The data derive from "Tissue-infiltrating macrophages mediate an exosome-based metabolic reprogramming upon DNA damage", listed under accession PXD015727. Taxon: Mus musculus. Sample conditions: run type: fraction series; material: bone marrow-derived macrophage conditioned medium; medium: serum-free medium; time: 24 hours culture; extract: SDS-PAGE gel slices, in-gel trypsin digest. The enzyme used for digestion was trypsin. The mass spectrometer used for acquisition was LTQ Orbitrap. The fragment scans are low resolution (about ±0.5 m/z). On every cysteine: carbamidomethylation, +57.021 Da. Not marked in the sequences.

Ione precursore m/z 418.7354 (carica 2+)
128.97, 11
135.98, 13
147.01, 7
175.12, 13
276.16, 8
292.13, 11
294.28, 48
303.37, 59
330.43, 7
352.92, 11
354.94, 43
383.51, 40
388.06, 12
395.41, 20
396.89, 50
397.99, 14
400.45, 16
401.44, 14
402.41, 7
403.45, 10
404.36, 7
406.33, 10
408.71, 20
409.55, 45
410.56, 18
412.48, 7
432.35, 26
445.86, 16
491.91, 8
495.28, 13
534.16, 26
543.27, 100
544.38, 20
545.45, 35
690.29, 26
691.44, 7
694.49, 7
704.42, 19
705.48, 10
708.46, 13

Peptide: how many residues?
Peptide length = 7 residues.

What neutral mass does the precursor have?
It comes to 835.456 Da, via (m/z − 1.00728) × 2.

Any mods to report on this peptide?
Nope.

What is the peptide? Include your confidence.
AGYLEKR
Reliability: very strong, 99%

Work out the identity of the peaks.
{"175.12": "y1", "303.37": "y2", "432.35": "y3", "545.45": "y4", "708.46": "y5", "354.94": "y5(2+)", "383.51": "y6(2+)", "128.97": "b2", "292.13": "b3", "534.16": "b5", "409.55": "prec-18(2+)", "135.98": "immonium Y"}

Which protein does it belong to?
Src kinase-associated phosphoprotein 2 (Skap2, Q3UND0), residues 120 to 126.

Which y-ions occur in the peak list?
y1, y2, y3, y4, y5 and y6.